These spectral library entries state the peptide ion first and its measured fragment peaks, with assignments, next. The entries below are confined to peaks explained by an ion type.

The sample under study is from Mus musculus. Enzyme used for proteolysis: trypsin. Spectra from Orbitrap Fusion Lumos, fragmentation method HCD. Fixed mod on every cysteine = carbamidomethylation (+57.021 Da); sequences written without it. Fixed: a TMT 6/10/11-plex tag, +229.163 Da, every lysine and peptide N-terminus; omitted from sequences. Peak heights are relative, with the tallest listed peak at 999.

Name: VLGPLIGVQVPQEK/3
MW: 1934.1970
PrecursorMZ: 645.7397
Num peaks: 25
157.097 65 internal GV
200.139 56 internal VQ-CO
226.118 66 internal PQ
228.134 75 internal VQ
230.170 409 intact tag
301.244 56 a1
329.239 154 b1
357.206 57 y4-NH3²⁺
365.718 191 y4²⁺
376.275 475 y1
442.322 131 b2
499.344 297 b3
505.318 282 y2
616.350 95 y3-NH3
633.376 135 y3
681.485 191 a5
709.480 705 b5
730.429 999 y4
794.570 55 a6
822.564 217 b6
829.496 84 y5
879.585 500 b7
978.654 149 b8
1106.714 93 b9
1107.717 95 b9+i
P(correct): 99%